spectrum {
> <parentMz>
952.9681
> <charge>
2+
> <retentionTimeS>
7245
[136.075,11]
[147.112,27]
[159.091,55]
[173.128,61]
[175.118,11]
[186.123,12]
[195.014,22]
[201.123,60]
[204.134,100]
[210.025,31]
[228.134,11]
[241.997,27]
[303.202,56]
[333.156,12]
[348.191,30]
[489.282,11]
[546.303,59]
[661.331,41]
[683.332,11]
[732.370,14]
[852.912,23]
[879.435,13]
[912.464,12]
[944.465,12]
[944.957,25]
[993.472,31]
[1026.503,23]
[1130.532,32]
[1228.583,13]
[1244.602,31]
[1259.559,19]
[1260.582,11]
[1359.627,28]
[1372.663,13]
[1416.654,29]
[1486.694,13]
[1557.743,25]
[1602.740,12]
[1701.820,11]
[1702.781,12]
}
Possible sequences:
- TVFANLEHNFAN[+0.9840]GWVGK	99%
Formula: C88H125N23O25 | Backbone bonds with an ion: 14 of 16 | Taxon: Pseudomonas aeruginosa | Order not fixed by the main ion series: T1-V2, L6-E7
Peak assignments:
mz,ion
147.112,y1
204.134,y2
303.202,y3
489.282,y4
546.303,y5
661.331,y6
732.370,y7
879.435,y8
993.472,y9
1130.532,y10
1372.663,y12
1486.694,y13
1557.743,y14
852.912,y15^2
201.123,b2
348.191,b3
912.464,b8
1026.503,b9
1244.602,b11
1359.627,b12
1416.654,b13
1602.740,b14
1701.820,b15
186.123,y2-H2O
173.128,a2
944.465,prec-NH3^2
228.134,int NL
333.156,int FAN
159.091,immonium W

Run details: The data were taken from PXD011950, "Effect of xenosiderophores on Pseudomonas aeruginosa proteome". Source organism: Pseudomonas aeruginosa PAO1. Experimental condition: strain: PAO1; material: cell lysate; medium: iron-starvation medium. The enzyme used for digestion was trypsin. Source instrument: Q Exactive.